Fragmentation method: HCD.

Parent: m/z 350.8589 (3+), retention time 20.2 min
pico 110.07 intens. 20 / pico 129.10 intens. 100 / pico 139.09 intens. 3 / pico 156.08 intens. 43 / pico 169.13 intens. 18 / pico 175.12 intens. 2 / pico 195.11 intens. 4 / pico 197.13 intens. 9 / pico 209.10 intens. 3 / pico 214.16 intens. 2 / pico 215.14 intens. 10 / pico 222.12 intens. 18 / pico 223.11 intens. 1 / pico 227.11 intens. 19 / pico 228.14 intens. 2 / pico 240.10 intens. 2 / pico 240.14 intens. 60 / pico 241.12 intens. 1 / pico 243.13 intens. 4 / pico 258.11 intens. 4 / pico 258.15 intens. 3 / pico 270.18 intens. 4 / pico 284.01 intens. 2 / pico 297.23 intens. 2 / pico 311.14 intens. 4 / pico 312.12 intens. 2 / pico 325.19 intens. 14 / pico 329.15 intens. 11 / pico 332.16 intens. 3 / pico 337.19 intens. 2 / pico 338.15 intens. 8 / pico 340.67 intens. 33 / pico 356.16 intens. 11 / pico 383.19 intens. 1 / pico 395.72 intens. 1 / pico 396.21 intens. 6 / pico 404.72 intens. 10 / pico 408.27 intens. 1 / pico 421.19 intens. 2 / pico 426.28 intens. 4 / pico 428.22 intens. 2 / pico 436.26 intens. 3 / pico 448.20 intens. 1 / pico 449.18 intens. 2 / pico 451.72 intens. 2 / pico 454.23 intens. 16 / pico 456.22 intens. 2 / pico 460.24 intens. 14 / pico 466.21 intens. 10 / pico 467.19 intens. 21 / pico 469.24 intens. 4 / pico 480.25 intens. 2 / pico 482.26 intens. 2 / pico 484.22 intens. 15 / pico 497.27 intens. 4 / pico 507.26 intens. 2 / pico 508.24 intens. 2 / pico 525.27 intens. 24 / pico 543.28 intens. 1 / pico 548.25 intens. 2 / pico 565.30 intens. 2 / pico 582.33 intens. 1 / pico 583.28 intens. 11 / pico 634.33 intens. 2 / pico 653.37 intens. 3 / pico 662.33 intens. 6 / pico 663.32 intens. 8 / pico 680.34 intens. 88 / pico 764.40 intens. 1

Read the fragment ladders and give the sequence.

The precursor m/z of 350.8589 at charge 3+ translates to a neutral mass of 1049.555 Da.

y ions read from the C-terminal end; the starting point is water plus a proton (19.018):
y1 156.08: +137.06 = H
y2 227.11: +71.03 = A
y3 356.16: +129.05 = E
y4 484.22: +128.06 = Q
y5 583.28: +99.06 = V
y6 680.34: +97.06 = P
Between the last y ion and the whole peptide (MH+): 370.22 = an unresolved gap

That gives (370.22 Da)PVQEAH; these steps do not settle the rest.

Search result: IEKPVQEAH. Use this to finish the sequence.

The gap of 370.22 is IEK, calculated 370.222.
The whole peptide comes to 1049.551 Da, against 1049.555 measured.

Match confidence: 0.99
Fragment ions: 110.07 = Imm-H, 156.08 = y1, 169.13 = internal PV-CO, 197.13 = internal PV, 209.10 = y2-H2O, 215.14 = a2, 227.11 = y2, 228.14 = internal VQ, 240.10 = internal QE-H2O, 240.14 = internal EK-H2O, 243.13 = b2, 258.11 = internal QE, 258.15 = internal EK, 311.14 = internal QEA-H2O, 325.19 = internal PVQ, 329.15 = internal QEA, 332.16 = y6-NH3^2, 338.15 = y3-H2O, 340.67 = y6^2, 356.16 = y3, 395.72 = y7-H2O^2, 396.21 = y7-NH3^2, 404.72 = y7^2, 428.22 = internal VQEA, 454.23 = internal PVQE, 460.24 = y8-H2O^2, 466.21 = y4-H2O, 467.19 = y4-NH3, 469.24 = y8^2, 484.22 = y4, 525.27 = internal PVQEA, 583.28 = y5, 662.33 = y6-H2O, 663.32 = y6-NH3, 680.34 = y6